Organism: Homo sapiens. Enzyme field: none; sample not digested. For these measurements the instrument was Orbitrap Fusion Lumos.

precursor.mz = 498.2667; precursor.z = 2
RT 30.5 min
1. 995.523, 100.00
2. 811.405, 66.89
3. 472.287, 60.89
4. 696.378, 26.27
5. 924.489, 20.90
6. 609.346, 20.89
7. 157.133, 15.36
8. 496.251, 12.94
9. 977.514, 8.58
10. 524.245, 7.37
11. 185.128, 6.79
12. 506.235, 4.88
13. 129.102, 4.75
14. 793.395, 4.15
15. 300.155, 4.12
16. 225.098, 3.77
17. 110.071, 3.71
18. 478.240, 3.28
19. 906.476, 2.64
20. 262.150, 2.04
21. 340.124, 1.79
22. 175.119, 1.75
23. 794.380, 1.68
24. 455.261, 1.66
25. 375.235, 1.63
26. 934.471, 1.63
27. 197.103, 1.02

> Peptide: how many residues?
It contains 9 residues.

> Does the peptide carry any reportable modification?
Modifications to report: none.

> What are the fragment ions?
imm(H) = 110.071, a2+ = 157.133, y1+ = 175.119, b2+ = 185.128, int(SH-CO) = 197.103, int(SH) = 225.098, y2+ = 262.150, b3+ = 300.155, int(DSH) = 340.124, y3+ = 375.235, y4-NH3+ = 455.261, y4+ = 472.287, a5+ = 496.251, b5-H2O+ = 506.235, b5+ = 524.245, y5+ = 609.346, y6+ = 696.378, y7-H2O+ = 793.395, y7-NH3+ = 794.380, y7+ = 811.405, y8-H2O+ = 906.476, y8+ = 924.489, precursor+ = 995.523

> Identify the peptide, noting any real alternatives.
1) ALDSHPLSR (0.99)

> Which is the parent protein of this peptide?
Phospholipid-transporting ATPase ABCA7 (ABCA7, Q8IZY2), residues 273 to 281.

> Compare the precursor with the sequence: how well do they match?
Theory gives m/z 498.2671; the error is then -0.7 ppm.

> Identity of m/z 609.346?
The peak at m/z 609.346 comes from y5+, that is, the last 5 residues (HPLSR), charge 1+.

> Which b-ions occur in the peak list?
b2, b3 and b5.